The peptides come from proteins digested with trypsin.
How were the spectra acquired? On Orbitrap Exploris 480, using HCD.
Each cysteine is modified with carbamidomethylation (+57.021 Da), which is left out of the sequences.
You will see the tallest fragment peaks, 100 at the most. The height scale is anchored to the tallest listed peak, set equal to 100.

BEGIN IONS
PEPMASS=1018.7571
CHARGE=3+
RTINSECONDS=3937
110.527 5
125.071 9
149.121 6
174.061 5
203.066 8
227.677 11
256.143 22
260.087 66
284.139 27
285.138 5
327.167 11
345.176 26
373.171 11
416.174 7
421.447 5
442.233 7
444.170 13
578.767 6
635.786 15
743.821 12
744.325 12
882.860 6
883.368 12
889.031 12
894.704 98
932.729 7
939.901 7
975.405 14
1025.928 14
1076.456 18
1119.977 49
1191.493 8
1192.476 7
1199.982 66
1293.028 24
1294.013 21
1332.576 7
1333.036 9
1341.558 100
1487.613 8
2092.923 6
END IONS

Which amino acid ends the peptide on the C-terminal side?
R (arginine).

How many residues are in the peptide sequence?
26 residues.

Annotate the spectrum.
635.786  y10++
743.821  y12++ +TD
882.860  y14++ +YD
939.901  y15++ +N
975.405  y16++ +A
1025.928  y17++ +T
1076.456  y18++ +T
1119.977  y19++ +S
1199.982  y20++ +C
1293.028  y21++ +W
1341.558  y22++ +P
203.066  b2 +SD
260.087  b3 +G
373.171  b4 +L
1333.036  y22-NH3++
345.176  a4
256.143  PW-CO internal
284.139  PW internal
444.170  PWC internal
744.325  y12++ M+1
883.368  y14++ M+1

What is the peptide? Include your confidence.
SDGLPWCSTTANYDTDDRFGFCPSER
Conf.: high
Not ruled out: none in contention

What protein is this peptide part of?
Matrix metalloproteinase-9 (MMP9, P14780), residues 250 to 275.

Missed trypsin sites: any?
1 missed: after R18.

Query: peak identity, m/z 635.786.
m/z 635.786 corresponds to y10++, i.e. the last 10 residues (DRFGFCPSER), charge 2+.